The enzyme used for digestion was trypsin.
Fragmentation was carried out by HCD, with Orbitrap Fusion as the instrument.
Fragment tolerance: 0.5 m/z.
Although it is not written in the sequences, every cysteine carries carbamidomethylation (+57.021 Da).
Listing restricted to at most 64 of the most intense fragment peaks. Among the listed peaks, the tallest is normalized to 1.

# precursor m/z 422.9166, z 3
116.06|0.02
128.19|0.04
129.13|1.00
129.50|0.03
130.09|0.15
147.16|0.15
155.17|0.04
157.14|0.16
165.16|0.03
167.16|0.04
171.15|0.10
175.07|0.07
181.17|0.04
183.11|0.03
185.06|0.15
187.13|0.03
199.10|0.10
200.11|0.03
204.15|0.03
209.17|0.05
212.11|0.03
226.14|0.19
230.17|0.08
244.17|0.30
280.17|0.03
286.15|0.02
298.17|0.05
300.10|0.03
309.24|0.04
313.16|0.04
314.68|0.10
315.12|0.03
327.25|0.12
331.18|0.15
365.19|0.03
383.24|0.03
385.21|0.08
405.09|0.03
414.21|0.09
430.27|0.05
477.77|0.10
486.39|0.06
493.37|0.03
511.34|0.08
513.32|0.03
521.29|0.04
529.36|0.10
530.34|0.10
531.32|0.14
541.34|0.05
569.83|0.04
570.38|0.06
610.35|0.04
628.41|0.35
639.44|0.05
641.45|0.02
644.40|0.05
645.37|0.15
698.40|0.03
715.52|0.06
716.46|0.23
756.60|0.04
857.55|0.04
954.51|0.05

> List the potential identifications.
KPSPTKPTVSPK - 0.99

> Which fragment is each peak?
y1-H2O+	129.13
y1+	147.16
b3++	157.14
b2-NH3+	209.17
b2+	226.14
y2+	244.17
y6++	314.68
y3+	331.18
y4+	430.27
y9++	477.77
b5-H2O+	493.37
b5+	511.34
y5-H2O+	513.32
y10++	521.29
y5+	531.32
y11++	569.83
y6-H2O+	610.35
y6+	628.41
b6+	639.44
y7+	756.60
y8+	857.55
y9+	954.51

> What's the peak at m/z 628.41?
The annotation at m/z 628.41 is y6+, which stands for the last 6 residues (PTVSPK), charge 1+.

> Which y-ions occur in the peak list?
y1, y2, y3, y4, y5, y6, y7, y8, y9, y10 and y11.

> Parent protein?
Uncharacterized protein (AB1Y20_022173, A0AB34JIK0), residues 82 to 93.